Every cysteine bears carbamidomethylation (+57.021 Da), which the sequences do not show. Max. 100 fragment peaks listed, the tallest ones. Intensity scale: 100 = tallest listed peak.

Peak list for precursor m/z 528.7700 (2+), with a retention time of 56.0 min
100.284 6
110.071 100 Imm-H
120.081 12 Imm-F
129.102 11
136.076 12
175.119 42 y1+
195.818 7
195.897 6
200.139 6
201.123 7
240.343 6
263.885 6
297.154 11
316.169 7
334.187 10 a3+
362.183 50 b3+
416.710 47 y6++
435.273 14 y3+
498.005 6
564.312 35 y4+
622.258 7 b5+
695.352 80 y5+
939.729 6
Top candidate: (pyro)-QLHMEFLR - 99%
Elemental formula: C48H73N13O12S; Monoisotopic mass: 1055.5222 Da; Mass error: +3.0 ppm; Share of listed intensity explained: 81%; Bond coverage: 5 of 7; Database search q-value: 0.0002; From protein: S-methylmethionine--homocysteine S-methyltransferase BHMT2 (BHMT2, Q9H2M3); Protein's organism: Homo sapiens

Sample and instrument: The sample under study is from Homo sapiens. Sample details: run type: fraction series; material: kidney cortex biopsy, pooled; fraction: gel slice 15. Protein digestion was performed with trypsin. The instrument was Q Exactive HF.